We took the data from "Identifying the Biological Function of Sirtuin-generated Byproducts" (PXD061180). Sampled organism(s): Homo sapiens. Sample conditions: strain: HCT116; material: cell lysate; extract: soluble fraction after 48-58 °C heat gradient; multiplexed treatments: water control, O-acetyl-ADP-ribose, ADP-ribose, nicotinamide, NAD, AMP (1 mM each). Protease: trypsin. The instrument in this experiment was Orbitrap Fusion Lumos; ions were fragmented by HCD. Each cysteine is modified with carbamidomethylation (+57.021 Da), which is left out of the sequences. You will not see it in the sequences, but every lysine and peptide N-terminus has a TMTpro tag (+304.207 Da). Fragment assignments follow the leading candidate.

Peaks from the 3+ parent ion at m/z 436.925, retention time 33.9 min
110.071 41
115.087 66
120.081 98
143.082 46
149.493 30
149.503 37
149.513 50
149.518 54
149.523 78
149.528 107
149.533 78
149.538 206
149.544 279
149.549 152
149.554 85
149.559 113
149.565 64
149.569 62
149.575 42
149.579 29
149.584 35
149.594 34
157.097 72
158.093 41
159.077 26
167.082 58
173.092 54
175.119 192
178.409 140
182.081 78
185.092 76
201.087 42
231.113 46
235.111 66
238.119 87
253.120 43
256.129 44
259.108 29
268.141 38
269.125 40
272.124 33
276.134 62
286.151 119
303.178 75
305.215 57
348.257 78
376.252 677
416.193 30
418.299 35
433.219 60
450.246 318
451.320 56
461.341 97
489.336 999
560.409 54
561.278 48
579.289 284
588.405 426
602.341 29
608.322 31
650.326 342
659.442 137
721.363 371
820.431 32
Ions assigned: 175.119 is y1; 303.178 is y2; 450.246 is y3; 579.289 is y4; 650.326 is y5; 721.363 is y6; 820.431 is y7; 376.252 is b1; 489.336 is b2; 588.405 is b3; 659.442 is b4; 158.093 is y1-NH3; 286.151 is y2-NH3; 433.219 is y3-NH3; 561.278 is y4-H2O; 348.257 is a1; 461.341 is a2; 560.409 is a3; 115.087 is int. AA-CO; 143.082 is int. AA; 173.092 is int. AE-CO; 201.087 is int. AE; 272.124 is int. AAE; 276.134 is int. FQ; 120.081 is imm. F; 305.215 is tag ion
Proposed sequence: ALVAAEFQR, probability 99%
Modified residues: only the fixed ones; Formula: C53[13C]7H98N14[15N]2O16; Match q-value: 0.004; Protein's organism: Homo sapiens; Neutral mass: 1307.753 Da; Peptide ends: one end was not made by the enzyme; Order not fixed by the main ion series: none